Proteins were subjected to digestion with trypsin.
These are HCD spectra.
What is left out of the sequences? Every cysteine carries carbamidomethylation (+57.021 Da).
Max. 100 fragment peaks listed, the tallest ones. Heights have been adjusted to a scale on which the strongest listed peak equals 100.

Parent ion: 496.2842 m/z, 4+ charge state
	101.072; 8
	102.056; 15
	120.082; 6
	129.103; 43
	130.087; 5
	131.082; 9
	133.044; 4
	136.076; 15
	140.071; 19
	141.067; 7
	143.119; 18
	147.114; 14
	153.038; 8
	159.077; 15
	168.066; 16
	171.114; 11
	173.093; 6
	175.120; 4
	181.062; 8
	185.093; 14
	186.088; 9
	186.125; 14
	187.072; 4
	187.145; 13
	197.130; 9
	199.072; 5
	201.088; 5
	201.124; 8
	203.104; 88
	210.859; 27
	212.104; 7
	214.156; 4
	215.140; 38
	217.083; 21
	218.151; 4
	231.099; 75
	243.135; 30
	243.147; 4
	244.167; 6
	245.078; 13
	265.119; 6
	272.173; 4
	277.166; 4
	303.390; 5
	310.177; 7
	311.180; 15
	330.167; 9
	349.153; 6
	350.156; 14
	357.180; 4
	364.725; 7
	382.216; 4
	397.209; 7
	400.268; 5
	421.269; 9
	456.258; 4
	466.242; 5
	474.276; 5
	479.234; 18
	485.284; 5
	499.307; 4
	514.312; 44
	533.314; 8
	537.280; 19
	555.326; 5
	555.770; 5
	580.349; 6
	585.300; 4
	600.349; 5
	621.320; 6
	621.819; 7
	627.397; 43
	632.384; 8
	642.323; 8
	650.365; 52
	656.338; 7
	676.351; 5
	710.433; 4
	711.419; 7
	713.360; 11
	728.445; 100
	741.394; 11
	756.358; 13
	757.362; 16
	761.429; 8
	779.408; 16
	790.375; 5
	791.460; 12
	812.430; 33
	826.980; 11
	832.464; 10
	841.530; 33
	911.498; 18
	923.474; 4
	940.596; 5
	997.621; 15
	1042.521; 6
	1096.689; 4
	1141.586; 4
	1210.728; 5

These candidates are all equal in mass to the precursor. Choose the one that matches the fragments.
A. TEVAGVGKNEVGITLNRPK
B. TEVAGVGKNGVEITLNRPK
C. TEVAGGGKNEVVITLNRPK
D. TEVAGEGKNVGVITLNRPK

Option D. b and y ions matched in the spectrum: 16 for A, 14 for B, 16 for C and 19 for D.

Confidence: 0.99
Matched peaks: 102.056 = immonium E, 129.103 = y1-18, 130.087 = y1-17, 147.114 = y1, 203.104 = a2, 231.099 = b2, 244.167 = y2, 330.167 = b3, 357.180 = int(EVAG), 364.725 = y6^2, 400.268 = y3, 421.269 = y7^2, 485.284 = int(TLNR), 514.312 = y4, 627.397 = y5, 710.433 = y6-18, 711.419 = y6-17, 728.445 = y6, 791.460 = y15^2, 826.980 = y16^2, 841.530 = y7, 940.596 = y8, 997.621 = y9, 1042.521 = b11, 1096.689 = y10, 1141.586 = b12, 1210.728 = y11